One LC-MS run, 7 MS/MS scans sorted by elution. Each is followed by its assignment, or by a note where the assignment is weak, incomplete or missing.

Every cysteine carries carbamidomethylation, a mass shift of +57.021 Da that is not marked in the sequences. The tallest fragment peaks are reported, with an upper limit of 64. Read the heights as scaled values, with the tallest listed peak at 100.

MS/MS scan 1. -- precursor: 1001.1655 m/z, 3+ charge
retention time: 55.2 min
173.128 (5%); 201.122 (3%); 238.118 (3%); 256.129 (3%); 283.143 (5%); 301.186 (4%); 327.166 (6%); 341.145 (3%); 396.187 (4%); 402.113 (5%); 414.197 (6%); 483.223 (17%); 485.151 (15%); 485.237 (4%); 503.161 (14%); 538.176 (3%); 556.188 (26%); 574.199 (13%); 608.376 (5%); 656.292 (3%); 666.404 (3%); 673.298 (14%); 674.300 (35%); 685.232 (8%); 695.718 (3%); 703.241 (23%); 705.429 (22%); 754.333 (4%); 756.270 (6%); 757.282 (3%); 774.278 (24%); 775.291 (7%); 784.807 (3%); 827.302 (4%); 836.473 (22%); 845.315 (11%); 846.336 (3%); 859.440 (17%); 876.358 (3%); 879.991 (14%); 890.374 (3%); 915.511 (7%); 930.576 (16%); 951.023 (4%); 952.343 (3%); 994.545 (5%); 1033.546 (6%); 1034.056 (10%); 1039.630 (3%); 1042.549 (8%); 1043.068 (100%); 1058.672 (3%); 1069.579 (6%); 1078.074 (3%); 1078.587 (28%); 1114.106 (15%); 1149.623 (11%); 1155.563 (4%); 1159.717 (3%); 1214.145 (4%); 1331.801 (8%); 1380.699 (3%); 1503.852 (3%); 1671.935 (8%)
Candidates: no peptide assigned

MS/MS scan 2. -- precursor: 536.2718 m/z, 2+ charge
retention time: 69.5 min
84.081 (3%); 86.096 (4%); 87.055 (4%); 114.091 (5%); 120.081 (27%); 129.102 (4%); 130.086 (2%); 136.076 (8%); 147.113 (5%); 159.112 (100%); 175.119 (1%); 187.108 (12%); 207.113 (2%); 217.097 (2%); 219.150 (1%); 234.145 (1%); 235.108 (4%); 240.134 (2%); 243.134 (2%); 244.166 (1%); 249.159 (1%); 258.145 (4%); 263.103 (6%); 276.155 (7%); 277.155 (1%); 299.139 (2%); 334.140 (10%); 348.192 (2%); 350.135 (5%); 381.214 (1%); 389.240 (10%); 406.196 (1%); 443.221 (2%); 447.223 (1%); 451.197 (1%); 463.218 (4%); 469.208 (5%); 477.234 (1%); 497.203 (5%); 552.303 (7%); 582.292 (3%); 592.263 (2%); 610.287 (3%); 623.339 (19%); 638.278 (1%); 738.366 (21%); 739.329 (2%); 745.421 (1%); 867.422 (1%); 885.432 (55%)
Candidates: no confident match

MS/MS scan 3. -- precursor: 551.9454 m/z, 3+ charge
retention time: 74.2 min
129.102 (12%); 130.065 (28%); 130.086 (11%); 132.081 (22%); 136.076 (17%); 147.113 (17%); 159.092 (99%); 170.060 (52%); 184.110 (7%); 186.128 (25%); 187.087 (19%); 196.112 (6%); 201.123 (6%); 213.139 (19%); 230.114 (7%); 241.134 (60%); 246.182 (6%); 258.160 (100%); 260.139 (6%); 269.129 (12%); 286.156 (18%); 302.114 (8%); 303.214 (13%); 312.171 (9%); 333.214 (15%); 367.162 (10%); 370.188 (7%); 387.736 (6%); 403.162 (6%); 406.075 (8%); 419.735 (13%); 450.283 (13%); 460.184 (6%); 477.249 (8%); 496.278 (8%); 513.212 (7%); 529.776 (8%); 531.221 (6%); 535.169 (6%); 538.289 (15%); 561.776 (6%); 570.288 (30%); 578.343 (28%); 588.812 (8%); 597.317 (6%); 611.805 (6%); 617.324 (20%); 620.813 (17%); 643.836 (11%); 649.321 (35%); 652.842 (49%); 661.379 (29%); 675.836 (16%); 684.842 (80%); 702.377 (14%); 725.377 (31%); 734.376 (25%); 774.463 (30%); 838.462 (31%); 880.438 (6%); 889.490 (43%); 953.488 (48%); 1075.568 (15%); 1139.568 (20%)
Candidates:
#1 WVAGTWDLM(+15.99)QFRK - very high
Monoisotopic mass: 1652.8133 Da | Error: +0.6 ppm | Stretches of unproven order: none
Assignments:
129.102 (12%) (y_1-H2O); 130.065 (28%) (?); 130.086 (11%) (y_1-NH3); 132.081 (22%) (?); 136.076 (17%) (?); 147.113 (17%) (y_1); 159.092 (99%) (imm. W); 170.060 (52%) (?); 184.110 (7%) (?); 186.128 (25%) (?); 187.087 (19%) (?); 196.112 (6%) (?); 201.123 (6%) (?); 213.139 (19%) (?); 230.114 (7%) (int(AGT)); 241.134 (60%) (?); 246.182 (6%) (?); 258.160 (100%) (a_2); 260.139 (6%) (?); 269.129 (12%) (?); 286.156 (18%) (b_2); 302.114 (8%) (int(WD)); 303.214 (13%) (y_2); 312.171 (9%) (?); 333.214 (15%) (?); 367.162 (10%) (?); 370.188 (7%) (?); 387.736 (6%) (y_6-CH4SO(2+)); 403.162 (6%) (int(TWD)); 406.075 (8%) (?); 419.735 (13%) (y_6(2+)); 450.283 (13%) (y_3); 460.184 (6%) (int(GTWD)); 477.249 (8%) (y_7(2+)); 496.278 (8%) (?); 513.212 (7%) (?); 529.776 (8%) (?); 531.221 (6%) (?); 535.169 (6%) (?); 538.289 (15%) (y_8-CH4SO(2+)); 561.776 (6%) (y_8-NH3(2+)); 570.288 (30%) (y_8(2+)); 578.343 (28%) (y_4); 588.812 (8%) (y_9-CH4SO(2+)); 597.317 (6%) (?); 611.805 (6%) (y_9-H2O(2+)); 617.324 (20%) (y_10-CH4SO(2+)); 620.813 (17%) (y_9(2+)); 643.836 (11%) (?); 649.321 (35%) (y_10(2+)); 652.842 (49%) (y_11-CH4SO(2+)); 661.379 (29%) (y_5-CH4SO); 675.836 (16%) (y_11-H2O(2+)); 684.842 (80%) (y_11(2+)); 702.377 (14%) (y_12-CH4SO(2+)); 725.377 (31%) (y_5); 734.376 (25%) (y_12(2+)); 774.463 (30%) (y_6-CH4SO); 838.462 (31%) (y_6); 880.438 (6%) (?); 889.490 (43%) (y_7-CH4SO); 953.488 (48%) (y_7); 1075.568 (15%) (y_8-CH4SO); 1139.568 (20%) (y_8)

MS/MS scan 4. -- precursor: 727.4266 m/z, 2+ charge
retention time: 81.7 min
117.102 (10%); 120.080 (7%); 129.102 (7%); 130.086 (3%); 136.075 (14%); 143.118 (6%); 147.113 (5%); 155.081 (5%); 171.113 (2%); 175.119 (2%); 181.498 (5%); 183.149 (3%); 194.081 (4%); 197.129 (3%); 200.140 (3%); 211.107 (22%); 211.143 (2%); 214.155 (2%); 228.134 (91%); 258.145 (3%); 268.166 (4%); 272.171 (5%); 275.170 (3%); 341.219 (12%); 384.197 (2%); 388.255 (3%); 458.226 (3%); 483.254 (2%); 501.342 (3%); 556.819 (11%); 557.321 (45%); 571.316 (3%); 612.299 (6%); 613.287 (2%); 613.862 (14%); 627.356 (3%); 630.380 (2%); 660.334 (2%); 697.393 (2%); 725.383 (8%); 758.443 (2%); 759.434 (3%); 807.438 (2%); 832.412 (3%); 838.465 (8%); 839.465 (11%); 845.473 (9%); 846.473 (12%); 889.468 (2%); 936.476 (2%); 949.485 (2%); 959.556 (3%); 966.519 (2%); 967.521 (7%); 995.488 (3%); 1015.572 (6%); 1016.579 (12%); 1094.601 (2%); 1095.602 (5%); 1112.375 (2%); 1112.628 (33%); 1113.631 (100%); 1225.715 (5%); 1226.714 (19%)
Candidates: no reliable match
Several fragments fit a peptide of similar m/z: VQLPGLSQELLQK (2+, m/z 726.92): y_1 147.113, b_2 228.134, y_2 275.170, b_3 341.219, y_3 388.255, y_4 501.342, y_5 630.380, y_6 758.443, y_7 845.473, y_9 1015.572, y_10 1112.628, y_11 1225.715

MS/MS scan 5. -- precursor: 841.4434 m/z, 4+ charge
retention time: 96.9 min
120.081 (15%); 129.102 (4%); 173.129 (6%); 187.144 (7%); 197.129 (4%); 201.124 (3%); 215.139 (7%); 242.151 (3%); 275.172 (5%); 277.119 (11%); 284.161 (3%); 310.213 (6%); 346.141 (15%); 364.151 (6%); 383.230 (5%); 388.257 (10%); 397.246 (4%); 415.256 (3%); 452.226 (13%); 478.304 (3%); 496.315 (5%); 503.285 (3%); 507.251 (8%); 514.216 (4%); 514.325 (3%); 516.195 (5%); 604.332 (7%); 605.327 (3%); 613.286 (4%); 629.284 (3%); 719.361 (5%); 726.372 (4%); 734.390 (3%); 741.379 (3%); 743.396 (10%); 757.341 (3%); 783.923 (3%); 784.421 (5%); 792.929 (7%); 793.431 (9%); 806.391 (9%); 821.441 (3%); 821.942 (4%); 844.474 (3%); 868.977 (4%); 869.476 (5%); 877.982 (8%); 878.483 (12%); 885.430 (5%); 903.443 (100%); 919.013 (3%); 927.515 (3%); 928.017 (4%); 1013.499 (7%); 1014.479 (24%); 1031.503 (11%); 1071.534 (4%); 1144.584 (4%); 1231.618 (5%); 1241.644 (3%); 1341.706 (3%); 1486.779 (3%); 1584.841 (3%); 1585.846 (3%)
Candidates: none found
Several fragments fit a peptide of similar m/z: ITLSVTQTKPETGEVIGVFESIQPSDTDLGAK (4+, m/z 840.94): b_2 215.139, y_3 275.172, y_4 388.257, b_4 415.256, y_5 503.285, b_5 514.325, y_6 604.332, y_7 719.361, y_8 806.391, b_8 844.474, y_9 903.443, y_10 1031.503, y_11 1144.584, y_12 1231.618, b_15 1584.841

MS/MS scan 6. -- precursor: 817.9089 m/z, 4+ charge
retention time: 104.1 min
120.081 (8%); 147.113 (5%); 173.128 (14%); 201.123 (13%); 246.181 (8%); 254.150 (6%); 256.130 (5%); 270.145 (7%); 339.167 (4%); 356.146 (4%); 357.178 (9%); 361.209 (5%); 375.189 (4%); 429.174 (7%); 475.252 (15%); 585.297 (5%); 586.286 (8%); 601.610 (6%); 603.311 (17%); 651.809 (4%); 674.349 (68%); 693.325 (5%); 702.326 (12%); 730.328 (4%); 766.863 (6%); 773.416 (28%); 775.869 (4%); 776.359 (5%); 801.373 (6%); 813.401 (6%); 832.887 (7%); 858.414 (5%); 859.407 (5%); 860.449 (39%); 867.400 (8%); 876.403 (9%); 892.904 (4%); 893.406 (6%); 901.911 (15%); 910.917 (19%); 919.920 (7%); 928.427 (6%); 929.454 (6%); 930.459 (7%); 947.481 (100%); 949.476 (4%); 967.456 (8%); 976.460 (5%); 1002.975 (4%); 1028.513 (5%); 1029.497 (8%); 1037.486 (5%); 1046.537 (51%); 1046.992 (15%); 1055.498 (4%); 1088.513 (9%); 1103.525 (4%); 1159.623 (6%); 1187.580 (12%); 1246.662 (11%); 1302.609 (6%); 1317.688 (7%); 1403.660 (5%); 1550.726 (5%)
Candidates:
#1 LSSSPEEKTEVDTFNSSLASLVSSVAQNDVK - very high
Monoisotopic mass: 3267.5994 Da | Error: +2.2 ppm | Stretches of unproven order: L1-S2, P5-E7, T9-E10, L21-V22
Assignments:
120.081 (8%) (imm. F); 147.113 (5%) (y_1); 173.128 (14%) (a_2); 201.123 (13%) (b_2); 246.181 (8%) (y_2); 254.150 (6%) (?); 256.130 (5%) (?); 270.145 (7%) (b_3-H2O); 339.167 (4%) (?); 356.146 (4%) (int(PEE)); 357.178 (9%) (b_4-H2O); 361.209 (5%) (y_3); 375.189 (4%) (b_4); 429.174 (7%) (int(AQND)); 475.252 (15%) (y_4); 585.297 (5%) (y_5-H2O); 586.286 (8%) (y_5-NH3); 601.610 (6%) (?); 603.311 (17%) (y_5); 651.809 (4%) (b_12(2+)); 674.349 (68%) (y_6); 693.325 (5%) (b_13-H2O(2+)); 702.326 (12%) (b_13(2+)); 730.328 (4%) (b_7); 766.863 (6%) (b_14-H2O(2+)); 773.416 (28%) (y_7); 775.869 (4%) (b_14(2+)); 776.359 (5%) (?); 801.373 (6%) (?); 813.401 (6%) (parent-H2O(4+)); 832.887 (7%) (b_15(2+)); 858.414 (5%) (b_8); 859.407 (5%) (?); 860.449 (39%) (y_8); 867.400 (8%) (b_16-H2O(2+)); 876.403 (9%) (b_16(2+)); 892.904 (4%) (?); 893.406 (6%) (?); 901.911 (15%) (?); 910.917 (19%) (b_17-H2O(2+)); 919.920 (7%) (b_17(2+)); 928.427 (6%) (?); 929.454 (6%) (?); 930.459 (7%) (y_9-NH3); 947.481 (100%) (y_9); 949.476 (4%) (?); 967.456 (8%) (b_18-H2O(2+)); 976.460 (5%) (b_18(2+)); 1002.975 (4%) (b_19-H2O(2+)); 1028.513 (5%) (?); 1029.497 (8%) (?); 1037.486 (5%) (?); 1046.537 (51%) (?); 1046.992 (15%) (b_20-NH3(2+)); 1055.498 (4%) (b_20(2+)); 1088.513 (9%) (b_10); 1103.525 (4%) (b_21-NH3(2+)); 1159.623 (6%) (y_11); 1187.580 (12%) (b_11); 1246.662 (11%) (y_12); 1302.609 (6%) (b_12); 1317.688 (7%) (?); 1403.660 (5%) (b_13); 1550.726 (5%) (b_14)

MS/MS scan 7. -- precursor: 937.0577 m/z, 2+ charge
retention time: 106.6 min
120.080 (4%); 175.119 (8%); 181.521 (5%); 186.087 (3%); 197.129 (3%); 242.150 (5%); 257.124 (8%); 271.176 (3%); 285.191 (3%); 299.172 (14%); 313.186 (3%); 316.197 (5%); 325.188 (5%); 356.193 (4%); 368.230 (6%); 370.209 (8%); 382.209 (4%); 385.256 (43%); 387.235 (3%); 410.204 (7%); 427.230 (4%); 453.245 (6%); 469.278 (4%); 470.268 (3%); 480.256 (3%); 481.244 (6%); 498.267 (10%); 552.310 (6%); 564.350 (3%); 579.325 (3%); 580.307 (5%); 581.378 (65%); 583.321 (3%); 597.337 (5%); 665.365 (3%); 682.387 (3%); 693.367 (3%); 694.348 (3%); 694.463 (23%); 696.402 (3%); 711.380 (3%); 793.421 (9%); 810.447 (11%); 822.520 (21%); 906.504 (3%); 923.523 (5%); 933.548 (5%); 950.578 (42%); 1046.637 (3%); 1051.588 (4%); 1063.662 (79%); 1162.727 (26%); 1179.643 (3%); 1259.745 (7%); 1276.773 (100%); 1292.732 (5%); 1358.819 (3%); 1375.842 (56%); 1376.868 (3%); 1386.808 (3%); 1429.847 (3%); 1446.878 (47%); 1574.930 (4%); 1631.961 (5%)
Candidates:
#1 GALGQAVNVLQQLPVPLR - very high
Monoisotopic mass: 1872.0945 Da | Error: +3.4 ppm | Stretches of unproven order: G1-L3, P14-V15, P16-L17
Assignments:
120.080 (4%) (?); 175.119 (8%) (y_1); 181.521 (5%) (?); 186.087 (3%) (int(GQ)); 197.129 (3%) (int(PV)); 242.150 (5%) (b_3); 257.124 (8%) (int(QQ)); 271.176 (3%) (y_2-NH3); 285.191 (3%) (?); 299.172 (14%) (b_4); 313.186 (3%) (int(VNV)); 316.197 (5%) (?); 325.188 (5%) (?); 356.193 (4%) (int(GQAV)); 368.230 (6%) (y_3-NH3); 370.209 (8%) (int(LQQ)); 382.209 (4%) (?); 385.256 (43%) (y_3); 387.235 (3%) (?); 410.204 (7%) (b_5-NH3); 427.230 (4%) (b_5); 453.245 (6%) (?); 469.278 (4%) (int(VLQQ)); 470.268 (3%) (a_6); 480.256 (3%) (b_6-H2O); 481.244 (6%) (b_6-NH3); 498.267 (10%) (b_6); 552.310 (6%) (?); 564.350 (3%) (y_5-NH3); 579.325 (3%) (b_7-H2O); 580.307 (5%) (b_7-NH3); 581.378 (65%) (y_5); 583.321 (3%) (?); 597.337 (5%) (b_7); 665.365 (3%) (?); 682.387 (3%) (?); 693.367 (3%) (b_8-H2O); 694.348 (3%) (b_8-NH3); 694.463 (23%) (y_6); 696.402 (3%) (?); 711.380 (3%) (b_8); 793.421 (9%) (b_9-NH3); 810.447 (11%) (b_9); 822.520 (21%) (y_7); 906.504 (3%) (b_10-NH3); 923.523 (5%) (b_10); 933.548 (5%) (y_8-NH3); 950.578 (42%) (y_8); 1046.637 (3%) (y_9-NH3); 1051.588 (4%) (b_11); 1063.662 (79%) (y_9); 1162.727 (26%) (y_10); 1179.643 (3%) (b_12); 1259.745 (7%) (y_11-NH3); 1276.773 (100%) (y_11); 1292.732 (5%) (b_13); 1358.819 (3%) (y_12-NH3); 1375.842 (56%) (y_12); 1376.868 (3%) (?); 1386.808 (3%) (?); 1429.847 (3%) (y_13-NH3); 1446.878 (47%) (y_13); 1574.930 (4%) (y_14); 1631.961 (5%) (y_15)

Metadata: Sample: Lathyrus oleraceus. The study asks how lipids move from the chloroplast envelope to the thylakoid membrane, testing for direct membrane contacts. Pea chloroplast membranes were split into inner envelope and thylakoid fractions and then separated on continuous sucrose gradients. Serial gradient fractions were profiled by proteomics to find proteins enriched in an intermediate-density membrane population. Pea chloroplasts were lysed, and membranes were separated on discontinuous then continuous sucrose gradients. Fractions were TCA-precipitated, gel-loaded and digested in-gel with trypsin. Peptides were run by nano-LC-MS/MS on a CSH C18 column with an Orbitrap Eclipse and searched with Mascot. Sample conditions: material: chloroplast membrane fraction; extract: sucrose gradient membrane fraction, in-gel tryptic digest. The protease used was trypsin. Acquired on Orbitrap Eclipse.